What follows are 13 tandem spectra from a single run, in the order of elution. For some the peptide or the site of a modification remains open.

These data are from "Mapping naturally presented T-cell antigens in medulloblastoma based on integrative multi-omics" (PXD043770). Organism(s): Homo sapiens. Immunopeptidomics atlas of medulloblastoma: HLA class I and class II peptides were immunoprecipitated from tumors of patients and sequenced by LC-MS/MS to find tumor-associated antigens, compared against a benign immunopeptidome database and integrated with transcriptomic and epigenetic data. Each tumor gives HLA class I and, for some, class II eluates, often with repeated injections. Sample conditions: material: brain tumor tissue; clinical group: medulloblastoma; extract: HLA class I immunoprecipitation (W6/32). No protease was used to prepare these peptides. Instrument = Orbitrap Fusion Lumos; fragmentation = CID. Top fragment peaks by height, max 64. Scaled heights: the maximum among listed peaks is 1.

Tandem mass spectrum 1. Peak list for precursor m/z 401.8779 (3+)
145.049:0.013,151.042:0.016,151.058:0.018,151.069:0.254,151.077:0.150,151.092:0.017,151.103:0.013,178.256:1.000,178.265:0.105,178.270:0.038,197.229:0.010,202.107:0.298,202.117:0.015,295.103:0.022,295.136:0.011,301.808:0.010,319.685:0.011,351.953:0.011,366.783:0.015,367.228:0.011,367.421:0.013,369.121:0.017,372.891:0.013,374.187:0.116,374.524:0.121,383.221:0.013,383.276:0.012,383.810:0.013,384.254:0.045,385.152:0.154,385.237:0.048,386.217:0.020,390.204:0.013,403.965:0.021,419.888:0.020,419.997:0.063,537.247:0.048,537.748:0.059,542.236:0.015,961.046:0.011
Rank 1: unknown

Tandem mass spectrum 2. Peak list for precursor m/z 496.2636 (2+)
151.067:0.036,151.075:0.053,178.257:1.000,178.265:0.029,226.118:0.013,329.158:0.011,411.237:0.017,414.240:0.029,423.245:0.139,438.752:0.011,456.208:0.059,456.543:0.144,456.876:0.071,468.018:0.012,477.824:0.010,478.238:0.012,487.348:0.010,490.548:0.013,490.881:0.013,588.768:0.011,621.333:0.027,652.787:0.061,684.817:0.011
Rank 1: no confident match

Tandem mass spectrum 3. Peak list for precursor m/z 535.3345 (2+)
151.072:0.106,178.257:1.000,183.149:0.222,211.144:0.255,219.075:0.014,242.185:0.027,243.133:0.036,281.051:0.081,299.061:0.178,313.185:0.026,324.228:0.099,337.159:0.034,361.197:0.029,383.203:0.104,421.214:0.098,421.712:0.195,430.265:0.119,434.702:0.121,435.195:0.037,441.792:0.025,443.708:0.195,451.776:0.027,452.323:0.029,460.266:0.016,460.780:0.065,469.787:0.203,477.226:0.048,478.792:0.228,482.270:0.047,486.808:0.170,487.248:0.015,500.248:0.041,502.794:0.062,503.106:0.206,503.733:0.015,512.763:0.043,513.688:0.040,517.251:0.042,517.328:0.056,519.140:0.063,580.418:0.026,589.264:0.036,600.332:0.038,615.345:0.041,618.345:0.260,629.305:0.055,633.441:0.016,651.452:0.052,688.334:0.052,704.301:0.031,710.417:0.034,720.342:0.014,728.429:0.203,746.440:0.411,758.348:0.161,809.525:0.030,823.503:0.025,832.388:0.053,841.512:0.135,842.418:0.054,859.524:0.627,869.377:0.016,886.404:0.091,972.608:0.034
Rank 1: PLIKKAGTEL
Confidence in the match: near certain
Mass error: +0.1 ppm
Bond coverage: 8 of 9
Protein match: Apolipoprotein A-II (APOA2, P02652)
Taxon: Homo sapiens
Peak identities: a2 = 183.149, b2 = 211.144, int(IK) = 242.185, y2-H2O = 243.133, b3 = 324.228, y8++ = 430.265, b4 = 452.323, b9-H2O++ = 460.780, b9++ = 469.787, y9++ = 486.808, b5 = 580.418, y6-H2O = 600.332, y6 = 618.345, b6-H2O = 633.441, b6 = 651.452, y7-H2O = 728.429, y7 = 746.440, b8 = 809.525, y8-H2O = 841.512, y8 = 859.524, y9 = 972.608

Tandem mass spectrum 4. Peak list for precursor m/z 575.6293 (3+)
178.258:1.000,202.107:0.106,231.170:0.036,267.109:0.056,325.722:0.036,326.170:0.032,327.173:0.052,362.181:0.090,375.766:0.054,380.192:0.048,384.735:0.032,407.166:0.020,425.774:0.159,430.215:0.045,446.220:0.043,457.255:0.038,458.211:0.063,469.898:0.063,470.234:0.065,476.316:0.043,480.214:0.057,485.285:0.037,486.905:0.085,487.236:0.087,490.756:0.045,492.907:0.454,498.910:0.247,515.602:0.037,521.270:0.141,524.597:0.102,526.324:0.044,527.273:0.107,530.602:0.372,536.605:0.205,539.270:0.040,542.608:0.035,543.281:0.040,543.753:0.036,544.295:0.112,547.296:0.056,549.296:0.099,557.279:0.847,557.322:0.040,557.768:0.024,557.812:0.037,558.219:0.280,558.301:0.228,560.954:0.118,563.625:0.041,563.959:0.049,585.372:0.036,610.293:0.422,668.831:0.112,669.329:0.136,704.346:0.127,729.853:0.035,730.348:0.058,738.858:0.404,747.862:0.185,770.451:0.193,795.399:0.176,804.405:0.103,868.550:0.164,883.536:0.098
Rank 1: no confident match

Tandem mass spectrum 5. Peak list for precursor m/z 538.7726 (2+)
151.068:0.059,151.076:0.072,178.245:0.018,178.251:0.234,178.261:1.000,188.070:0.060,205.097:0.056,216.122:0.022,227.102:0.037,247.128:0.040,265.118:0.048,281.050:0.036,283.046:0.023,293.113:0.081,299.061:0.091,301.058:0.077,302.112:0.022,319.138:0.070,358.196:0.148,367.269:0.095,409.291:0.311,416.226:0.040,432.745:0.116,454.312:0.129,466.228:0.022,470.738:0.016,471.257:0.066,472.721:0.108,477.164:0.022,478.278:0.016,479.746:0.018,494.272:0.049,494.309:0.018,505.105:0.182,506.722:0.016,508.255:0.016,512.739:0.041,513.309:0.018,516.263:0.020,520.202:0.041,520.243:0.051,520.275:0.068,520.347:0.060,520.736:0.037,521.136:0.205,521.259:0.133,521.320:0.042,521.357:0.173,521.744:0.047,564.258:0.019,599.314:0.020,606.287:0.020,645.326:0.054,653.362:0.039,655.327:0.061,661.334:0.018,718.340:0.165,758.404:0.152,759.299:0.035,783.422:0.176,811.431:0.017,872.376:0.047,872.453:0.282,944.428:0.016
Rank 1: KVNESSLNW
Confidence in the match: very likely
Mass error: +0.8 ppm
Bond coverage: 4 of 8
Protein match: Calponin-3 (CNN3, Q15417)
Taxon: Homo sapiens
Peak identities: y1 = 205.097, y2-NH3 = 302.112, y2 = 319.138, b4 = 471.257, y5 = 606.287, b6 = 645.326, b7 = 758.404, b8 = 872.453
Probable co-eluting peptide: YEKPEAPEL, 2+, precursor 538.27. Ions: b2 = 293.113, y3 = 358.196, y6 = 655.327, b6 = 718.340, y7 = 783.422

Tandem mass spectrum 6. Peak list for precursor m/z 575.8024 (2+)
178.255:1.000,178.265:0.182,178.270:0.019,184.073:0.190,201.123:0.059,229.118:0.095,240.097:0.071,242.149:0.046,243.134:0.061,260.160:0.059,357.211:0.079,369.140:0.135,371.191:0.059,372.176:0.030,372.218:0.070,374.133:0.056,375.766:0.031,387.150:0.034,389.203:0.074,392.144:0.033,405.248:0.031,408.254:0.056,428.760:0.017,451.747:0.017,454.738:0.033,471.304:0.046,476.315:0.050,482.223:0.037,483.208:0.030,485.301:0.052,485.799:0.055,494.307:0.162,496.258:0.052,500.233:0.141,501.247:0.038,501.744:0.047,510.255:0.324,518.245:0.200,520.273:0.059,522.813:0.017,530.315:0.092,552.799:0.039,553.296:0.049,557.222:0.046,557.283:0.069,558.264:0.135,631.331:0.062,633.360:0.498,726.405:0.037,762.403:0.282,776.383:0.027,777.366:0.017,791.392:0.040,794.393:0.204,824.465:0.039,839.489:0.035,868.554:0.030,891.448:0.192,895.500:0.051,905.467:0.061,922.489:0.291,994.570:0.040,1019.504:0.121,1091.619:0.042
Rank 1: VEKYIEEQL
Confidence in the match: near certain
Mass error: -1.3 ppm
Bond coverage: 7 of 8
Protein match: ADP-ribosylation factor-like protein 2-binding protein (ARL2BP, Q9Y2Y0)
Taxon: Homo sapiens
Peak identities: a2 = 201.123, b2 = 229.118, y2-H2O = 242.149, y2-NH3 = 243.134, y2 = 260.160, b3 = 357.211, int(EEQ-H2O) = 369.140, y3-H2O = 371.191, y3-NH3 = 372.176, int(EEQ) = 387.150, y3 = 389.203, int(KYI) = 405.248, y4-H2O = 500.233, b8-H2O++ = 501.247, b8-NH3++ = 501.744, b8++ = 510.255, y4 = 518.245, b4 = 520.273, y5 = 631.331, b5 = 633.360, b6 = 762.403, y6-H2O = 776.383, y6-NH3 = 777.366, y6 = 794.393, b7 = 891.448, y7-NH3 = 905.467, y7 = 922.489, b8 = 1019.504

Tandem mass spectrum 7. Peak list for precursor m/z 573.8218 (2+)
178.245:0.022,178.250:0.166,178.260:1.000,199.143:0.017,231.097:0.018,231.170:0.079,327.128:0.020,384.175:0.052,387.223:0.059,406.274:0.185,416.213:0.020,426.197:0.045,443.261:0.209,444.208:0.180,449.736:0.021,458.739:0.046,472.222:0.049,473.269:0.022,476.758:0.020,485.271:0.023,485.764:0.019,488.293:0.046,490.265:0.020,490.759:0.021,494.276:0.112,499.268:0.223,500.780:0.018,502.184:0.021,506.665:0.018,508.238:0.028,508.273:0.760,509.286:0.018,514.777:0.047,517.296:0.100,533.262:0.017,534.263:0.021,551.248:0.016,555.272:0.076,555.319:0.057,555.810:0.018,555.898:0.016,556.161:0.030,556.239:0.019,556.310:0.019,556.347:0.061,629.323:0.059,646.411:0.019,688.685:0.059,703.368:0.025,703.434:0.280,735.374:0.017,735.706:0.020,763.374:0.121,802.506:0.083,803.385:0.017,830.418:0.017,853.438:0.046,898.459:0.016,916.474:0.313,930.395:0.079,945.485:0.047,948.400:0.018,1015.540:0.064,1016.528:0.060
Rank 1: GESAVGKSSLVL
Confidence in the match: near certain
Mass error: -0.1 ppm
Bond coverage: 7 of 11
Peak identities: y2 = 231.170, b4-H2O = 327.128, int(SSLV) = 387.223, a5 = 416.213, b5-H2O = 426.197, b5 = 444.208, b10-H2O++ = 449.736, b10++ = 458.739, b11-H2O++ = 499.268, b11++ = 508.273, b7 = 629.323, y6 = 646.411, y7 = 703.434, y8 = 802.506, b9 = 803.385, b10-H2O = 898.459, b10 = 916.474, b11 = 1015.540

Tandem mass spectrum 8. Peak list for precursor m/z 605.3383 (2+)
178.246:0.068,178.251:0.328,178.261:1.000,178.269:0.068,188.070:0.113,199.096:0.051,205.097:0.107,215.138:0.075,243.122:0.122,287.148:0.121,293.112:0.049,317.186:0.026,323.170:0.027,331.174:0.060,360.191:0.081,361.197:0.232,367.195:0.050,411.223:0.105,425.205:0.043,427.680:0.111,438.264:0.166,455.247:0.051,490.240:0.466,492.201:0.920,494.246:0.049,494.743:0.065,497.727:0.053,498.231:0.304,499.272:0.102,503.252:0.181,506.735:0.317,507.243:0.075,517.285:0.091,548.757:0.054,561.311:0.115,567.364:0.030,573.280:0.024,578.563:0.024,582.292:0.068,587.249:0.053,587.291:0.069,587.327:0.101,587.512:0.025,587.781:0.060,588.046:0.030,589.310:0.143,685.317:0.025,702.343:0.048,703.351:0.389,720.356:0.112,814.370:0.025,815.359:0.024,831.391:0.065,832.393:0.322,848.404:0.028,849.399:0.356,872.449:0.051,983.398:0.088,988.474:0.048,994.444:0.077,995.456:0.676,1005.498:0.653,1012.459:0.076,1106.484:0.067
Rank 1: unknown
A peptide near this m/z would explain some peaks: LTYENVERW, 2+, precursor 605.30. Ions: y1 = 205.097, b2 = 215.138, y2 = 361.197, y3 = 490.240, b4 = 507.243, y4 = 589.310, y5 = 703.351, b6 = 720.356, y6 = 832.393, b7 = 849.399, y7 = 995.456, b8 = 1005.498

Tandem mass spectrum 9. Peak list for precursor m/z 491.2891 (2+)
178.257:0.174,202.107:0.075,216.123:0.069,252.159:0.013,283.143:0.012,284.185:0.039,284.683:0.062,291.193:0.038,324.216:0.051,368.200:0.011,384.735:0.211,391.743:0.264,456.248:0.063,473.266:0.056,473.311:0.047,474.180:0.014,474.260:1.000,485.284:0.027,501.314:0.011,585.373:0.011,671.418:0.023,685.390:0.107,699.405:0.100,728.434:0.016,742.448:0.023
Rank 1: no peptide assigned

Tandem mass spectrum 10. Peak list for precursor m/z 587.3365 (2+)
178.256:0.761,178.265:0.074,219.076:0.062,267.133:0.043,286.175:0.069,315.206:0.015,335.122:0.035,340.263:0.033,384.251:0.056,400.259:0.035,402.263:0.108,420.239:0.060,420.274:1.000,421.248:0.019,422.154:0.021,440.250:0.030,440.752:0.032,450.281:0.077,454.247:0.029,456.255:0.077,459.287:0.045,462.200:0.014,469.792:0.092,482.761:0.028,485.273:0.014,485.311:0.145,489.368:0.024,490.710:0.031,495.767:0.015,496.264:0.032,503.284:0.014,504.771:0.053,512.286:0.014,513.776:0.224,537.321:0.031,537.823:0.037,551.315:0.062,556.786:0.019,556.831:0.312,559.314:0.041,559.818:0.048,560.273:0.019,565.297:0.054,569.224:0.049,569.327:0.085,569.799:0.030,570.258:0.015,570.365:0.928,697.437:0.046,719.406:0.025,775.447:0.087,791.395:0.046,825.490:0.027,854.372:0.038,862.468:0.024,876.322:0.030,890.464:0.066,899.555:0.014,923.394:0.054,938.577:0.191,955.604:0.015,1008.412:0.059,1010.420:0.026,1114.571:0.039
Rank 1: no peptide assigned

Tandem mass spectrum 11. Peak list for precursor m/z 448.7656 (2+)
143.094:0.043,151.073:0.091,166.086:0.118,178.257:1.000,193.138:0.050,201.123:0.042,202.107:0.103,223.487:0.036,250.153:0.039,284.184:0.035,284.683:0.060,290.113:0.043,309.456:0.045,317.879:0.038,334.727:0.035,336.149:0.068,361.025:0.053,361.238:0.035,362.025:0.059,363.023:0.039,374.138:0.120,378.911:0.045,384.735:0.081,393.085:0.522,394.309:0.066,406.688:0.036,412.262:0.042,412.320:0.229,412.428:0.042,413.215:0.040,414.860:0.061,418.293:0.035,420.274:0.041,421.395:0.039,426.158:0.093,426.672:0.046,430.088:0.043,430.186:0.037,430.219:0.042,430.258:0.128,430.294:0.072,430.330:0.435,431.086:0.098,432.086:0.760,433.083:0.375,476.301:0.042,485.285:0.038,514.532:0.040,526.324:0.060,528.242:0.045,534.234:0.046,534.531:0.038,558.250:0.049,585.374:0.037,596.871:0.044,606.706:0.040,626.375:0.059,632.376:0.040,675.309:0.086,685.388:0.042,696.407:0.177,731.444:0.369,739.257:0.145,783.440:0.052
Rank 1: LSGKVFVF
Confidence in the match: very likely
Mass error: -0.1 ppm
Bond coverage: 4 of 7
Protein match: Serum amyloid P-component (APCS, P02743)
Taxon: Homo sapiens
Peak identities: y1 = 166.086, b2 = 201.123, b6 = 632.376, y6 = 696.407, b7 = 731.444, y7 = 783.440

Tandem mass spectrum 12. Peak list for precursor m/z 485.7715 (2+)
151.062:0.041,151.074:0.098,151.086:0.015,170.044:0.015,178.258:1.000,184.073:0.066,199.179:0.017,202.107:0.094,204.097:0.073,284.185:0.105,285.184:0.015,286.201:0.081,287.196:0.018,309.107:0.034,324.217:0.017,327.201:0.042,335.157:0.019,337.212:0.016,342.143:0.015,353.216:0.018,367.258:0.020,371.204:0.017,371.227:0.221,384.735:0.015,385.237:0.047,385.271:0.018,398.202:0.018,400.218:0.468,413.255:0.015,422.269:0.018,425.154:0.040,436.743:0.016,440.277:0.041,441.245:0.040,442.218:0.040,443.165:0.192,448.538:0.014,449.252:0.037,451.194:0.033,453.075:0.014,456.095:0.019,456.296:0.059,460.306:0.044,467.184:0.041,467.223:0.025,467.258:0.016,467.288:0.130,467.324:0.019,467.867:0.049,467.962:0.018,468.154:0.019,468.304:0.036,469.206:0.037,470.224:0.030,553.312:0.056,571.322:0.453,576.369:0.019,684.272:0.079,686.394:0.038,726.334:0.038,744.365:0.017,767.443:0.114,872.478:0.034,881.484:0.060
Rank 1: LLWASPVNA
Confidence in the match: near certain
Mass error: +0.1 ppm
Bond coverage: 5 of 8
Protein match: T cell receptor beta variable 6-1 (TRBV6-1, A0A0K0K1D8)
Taxon: Homo sapiens
Peak identities: a2 = 199.179, y2 = 204.097, int(LWA) = 371.204, int(SPVN) = 398.202, y4 = 400.218, b3 = 413.255, y5-NH3 = 470.224, b5-H2O = 553.312, b5 = 571.322, y7 = 744.365, b7 = 767.443, b8 = 881.484

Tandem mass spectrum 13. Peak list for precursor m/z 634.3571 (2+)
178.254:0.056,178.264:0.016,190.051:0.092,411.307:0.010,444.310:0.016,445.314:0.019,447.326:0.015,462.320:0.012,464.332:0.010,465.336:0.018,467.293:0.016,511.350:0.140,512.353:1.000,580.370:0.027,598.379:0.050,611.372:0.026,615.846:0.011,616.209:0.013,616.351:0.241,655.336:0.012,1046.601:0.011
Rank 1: no confident match